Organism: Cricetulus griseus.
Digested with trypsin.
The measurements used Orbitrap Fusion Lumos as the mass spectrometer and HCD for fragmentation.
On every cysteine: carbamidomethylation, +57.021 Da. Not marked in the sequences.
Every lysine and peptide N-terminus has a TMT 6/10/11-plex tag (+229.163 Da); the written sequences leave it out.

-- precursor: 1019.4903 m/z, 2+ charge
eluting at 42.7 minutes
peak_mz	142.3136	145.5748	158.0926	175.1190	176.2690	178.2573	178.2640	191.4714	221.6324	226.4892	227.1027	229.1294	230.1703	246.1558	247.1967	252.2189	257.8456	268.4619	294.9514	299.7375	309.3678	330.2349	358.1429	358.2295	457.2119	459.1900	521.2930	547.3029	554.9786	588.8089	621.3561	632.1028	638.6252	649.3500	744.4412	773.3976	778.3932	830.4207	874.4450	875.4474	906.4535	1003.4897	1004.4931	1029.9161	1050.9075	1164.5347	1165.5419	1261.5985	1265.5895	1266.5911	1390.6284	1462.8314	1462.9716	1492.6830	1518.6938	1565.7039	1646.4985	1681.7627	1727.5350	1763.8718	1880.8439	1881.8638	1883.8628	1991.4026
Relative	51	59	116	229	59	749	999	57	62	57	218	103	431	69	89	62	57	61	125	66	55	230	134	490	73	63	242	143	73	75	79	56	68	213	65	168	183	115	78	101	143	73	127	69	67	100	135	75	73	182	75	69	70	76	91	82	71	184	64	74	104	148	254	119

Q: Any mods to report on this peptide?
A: No.

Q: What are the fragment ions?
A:
| m/z | ion |
|---|---|
| 175.12 | y1 |
| 246.16 | y2 |
| 547.30 | y5 |
| 773.40 | y7 |
| 874.45 | y8 |
| 1003.49 | y9 |
| 358.23 | b1 |
| 521.29 | b2 |
| 649.35 | b3 |
| 778.39 | b4 |
| 906.45 | b5 |
| 1164.53 | b7 |
| 1265.59 | b8 |
| 158.09 | y1-NH3 |
| 229.13 | y2-NH3 |
| 330.23 | a1 |
| 621.36 | a3 |
| 358.14 | internal PEM |
| 457.21 | internal PEMV |
| 459.19 | internal TPEM |
| 230.17 | whole tag |
| 1165.54 | b7+i |

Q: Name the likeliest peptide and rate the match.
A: QYQEQEETPEMVAAR
Confidence: very high

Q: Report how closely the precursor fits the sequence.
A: The computed m/z is 1019.4911; the error is therefore -0.8 ppm.